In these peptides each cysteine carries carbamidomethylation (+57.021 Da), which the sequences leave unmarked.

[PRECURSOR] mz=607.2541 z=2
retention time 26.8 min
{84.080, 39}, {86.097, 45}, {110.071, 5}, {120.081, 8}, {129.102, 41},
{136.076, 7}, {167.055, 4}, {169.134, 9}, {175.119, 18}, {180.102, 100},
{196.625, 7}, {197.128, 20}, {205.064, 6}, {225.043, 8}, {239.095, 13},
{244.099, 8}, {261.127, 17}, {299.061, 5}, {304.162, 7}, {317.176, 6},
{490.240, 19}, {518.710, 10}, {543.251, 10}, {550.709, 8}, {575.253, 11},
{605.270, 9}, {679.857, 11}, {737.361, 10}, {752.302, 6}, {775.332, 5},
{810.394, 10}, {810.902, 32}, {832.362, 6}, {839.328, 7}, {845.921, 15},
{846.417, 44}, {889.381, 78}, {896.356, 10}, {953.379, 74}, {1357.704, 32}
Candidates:
* LM(ox)GGSM(ox)DWER, 99%
Modified residues: oxidation on M2 and oxidation on M6
Elemental formula: C49H76N14O18S2
Calculated monoisotopic mass: 1212.4903 Da
Error: +2.7 ppm
Intensity explained: 45%
Bonds covered: 9 of 9
Protein: Valine--tRNA ligase, mitochondrial (SMACR_05409, A0A8S8ZMW2)
Organism: Sordaria macrospora
Fragment assignments: 86.097: imm L/I | 175.119: y1 | 197.128: b2-CH4SO | 261.127: b2 | 304.162: y2 | 490.240: y3 | 518.710: y9-CH4SO 2+ | 550.709: y9 2+ | 575.253: parent-CH4SO 2+ | 605.270: y4 | 752.302: y5 | 775.332: y6-CH4SO | 832.362: y7-CH4SO | 839.328: y6 | 889.381: y8-CH4SO | 896.356: y7 | 953.379: y8

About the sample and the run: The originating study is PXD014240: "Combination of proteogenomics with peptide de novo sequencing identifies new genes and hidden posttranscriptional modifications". The sample is from Sordaria macrospora. Conditions of this sample: strain: R19027 (wild type); genotype: wild type; genome: PRJNA391581; material: mycelium; time: 7 days; medium: BMM liquid medium; method: trypsin digestion, pH 8. Digestion of the proteins employed trypsin.